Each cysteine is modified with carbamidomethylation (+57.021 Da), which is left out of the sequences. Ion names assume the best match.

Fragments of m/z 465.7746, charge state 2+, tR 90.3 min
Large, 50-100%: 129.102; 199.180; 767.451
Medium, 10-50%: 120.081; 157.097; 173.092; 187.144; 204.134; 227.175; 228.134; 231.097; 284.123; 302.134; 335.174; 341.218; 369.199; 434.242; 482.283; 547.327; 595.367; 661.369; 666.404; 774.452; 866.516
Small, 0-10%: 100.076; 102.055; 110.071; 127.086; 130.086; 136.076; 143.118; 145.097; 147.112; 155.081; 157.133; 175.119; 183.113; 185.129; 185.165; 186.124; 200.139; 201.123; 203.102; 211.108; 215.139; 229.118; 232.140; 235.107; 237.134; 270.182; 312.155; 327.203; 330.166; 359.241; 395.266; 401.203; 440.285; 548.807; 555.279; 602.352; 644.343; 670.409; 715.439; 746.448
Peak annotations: 147.112 = y1+ +K | 204.134 = y2+ +G | 335.174 = y3+ +M | 434.242 = y4+ +V | 547.327 = y5+ +L | 661.369 = y6+ +N | 774.452 = y7+ +L | 157.097 = b2+ +GV | 270.182 = b3+ +L | 130.086 = y1-NH3+ | 186.124 = y2-H2O+ | 644.343 = y6-NH3+ | 129.102 = a2+ | 327.203 = internal-VLN | 341.218 = internal-LNL | 440.285 = internal-VLNL
Matches:
1. GVLNLVMGK (99%)
Error: -2.3 ppm | Intensity explained: 41% | Cleavages seen: 7 of 8 | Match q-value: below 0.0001 | Order not shown by the fragments: G1-V2
Probable second peptide in the scan: ILATEVTAILHGR, 3+, precursor 465.28. Ions: 175.119 = y1+ | 227.175 = b2+ | 232.140 = y2+ | 369.199 = y3+ | 482.283 = y4+ | 595.367 = y5+ | 666.404 = y6+ | 767.451 = y7+ | 866.516 = y8+

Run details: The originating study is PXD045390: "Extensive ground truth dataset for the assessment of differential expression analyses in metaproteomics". The protease used was trypsin. The instrument was Orbitrap Exploris 480, and the fragmentation method was HCD.